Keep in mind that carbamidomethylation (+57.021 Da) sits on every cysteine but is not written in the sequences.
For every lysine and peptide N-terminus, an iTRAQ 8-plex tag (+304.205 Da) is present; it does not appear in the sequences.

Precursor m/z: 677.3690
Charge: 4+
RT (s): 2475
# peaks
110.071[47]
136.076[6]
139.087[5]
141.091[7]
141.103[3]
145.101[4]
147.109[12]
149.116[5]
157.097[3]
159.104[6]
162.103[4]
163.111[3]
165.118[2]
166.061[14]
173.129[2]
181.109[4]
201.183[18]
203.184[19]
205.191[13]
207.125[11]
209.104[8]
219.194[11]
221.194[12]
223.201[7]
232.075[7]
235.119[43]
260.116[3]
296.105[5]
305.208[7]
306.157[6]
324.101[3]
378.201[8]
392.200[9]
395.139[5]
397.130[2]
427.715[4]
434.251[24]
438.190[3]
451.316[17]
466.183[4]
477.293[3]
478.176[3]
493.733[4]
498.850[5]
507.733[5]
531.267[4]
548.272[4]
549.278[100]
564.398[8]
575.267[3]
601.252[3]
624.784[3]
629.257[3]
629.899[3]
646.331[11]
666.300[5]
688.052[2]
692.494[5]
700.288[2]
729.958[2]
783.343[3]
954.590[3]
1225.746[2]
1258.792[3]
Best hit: EDPHACYATVFDKLK (confidence 0.99)
Chemical formula: C101[13C]21H192N29[15N]3O34S | Precursor mass error: -5.4 ppm | Explained intensity: 62% | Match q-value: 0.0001 | Observed mass: 2705.447 Da
Peak labels:
b2	549.278
H immonium	110.071
int(PH)	235.119
b1	434.251
y1	451.316
b3	646.331
int(PH-CO)	207.125
b4^2+	392.200
int(HA)	209.104
y2	564.398
int(AC)	232.075
int(PHA)	306.157
Y immonium	136.076
b6^2+	507.733
y3^2+	498.850
b9-H2O^2+	666.300
int(CY-CO)	296.105
int(ACY)	395.139
b2-H2O	531.267
b5^2+	427.715
int(HA-CO)	181.109
int(PHAC)	466.183
y5	1258.792
int(CY)	324.101
b8^2+	624.784
y5^2+	629.899
y7^2+	729.958
int(PHACYA)	700.288

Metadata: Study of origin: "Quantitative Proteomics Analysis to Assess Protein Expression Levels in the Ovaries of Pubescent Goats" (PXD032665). The sample was prepared from Capra hircus. Peptides were produced with trypsin as the protease. The mass spectrometer used for acquisition was Q Exactive HF.